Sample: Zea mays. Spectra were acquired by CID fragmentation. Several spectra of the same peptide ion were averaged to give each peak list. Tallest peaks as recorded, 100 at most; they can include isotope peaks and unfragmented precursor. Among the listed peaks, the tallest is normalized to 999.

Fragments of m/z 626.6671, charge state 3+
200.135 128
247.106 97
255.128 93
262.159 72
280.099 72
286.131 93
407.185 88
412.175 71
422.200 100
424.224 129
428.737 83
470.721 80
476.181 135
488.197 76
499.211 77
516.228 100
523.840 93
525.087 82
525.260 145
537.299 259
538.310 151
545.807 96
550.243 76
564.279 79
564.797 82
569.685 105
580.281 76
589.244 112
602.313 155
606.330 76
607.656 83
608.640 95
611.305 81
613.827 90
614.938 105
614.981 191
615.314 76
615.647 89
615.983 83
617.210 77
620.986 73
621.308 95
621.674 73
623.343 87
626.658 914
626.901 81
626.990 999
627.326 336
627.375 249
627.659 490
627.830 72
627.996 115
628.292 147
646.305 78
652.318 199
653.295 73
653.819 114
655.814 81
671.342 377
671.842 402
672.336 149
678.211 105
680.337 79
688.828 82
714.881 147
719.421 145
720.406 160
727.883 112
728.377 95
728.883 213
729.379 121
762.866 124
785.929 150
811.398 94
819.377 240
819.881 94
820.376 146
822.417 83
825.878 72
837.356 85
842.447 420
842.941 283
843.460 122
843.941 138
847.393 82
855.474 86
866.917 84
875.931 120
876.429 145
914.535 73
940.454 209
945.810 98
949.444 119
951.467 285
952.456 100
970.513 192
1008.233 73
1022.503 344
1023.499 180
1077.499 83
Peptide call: GHNILLAHAEAVDLYNK
Probability correct: 99%
Elemental formula: C84H132N24O25 | Theoretical neutral mass: 1876.9795 Da | Residues whose order the peaks leave open: N3-I4, L5-A7, A11-V12, Y15-K17
Labelled peaks: 626.99 (prec^3+ M+1); 626.66 (prec^3+); 627.66 (prec^3+ M+3); 842.45 (y15^2+); 671.84 (b13^2+ M+1); 671.34 (b13^2+); 1022.50 (y9); 627.33 (prec^3+ M+2); 951.47 (y8); 842.94 (y15^2+ M+1); 537.30 (y4); 728.88 (y13^2+); 652.32 (y5); 1023.50 (y9 M+1); 538.31 (y4 M+1); 672.34 (b13^2+ M+2); 719.42 (b7); 729.38 (y13^2+ M+1); 727.88 (b14^2+); 952.46 (y8 M+1); 728.38 (b14^2+ M+1); 286.13 (internal-AVD); 613.83 (b12^2+); 407.19 (y3-17); 428.74 (b8^2+); 607.66 (y16^3+); 822.42 (y7); 580.28 (y10^2+); 620.99 (prec-17^3+)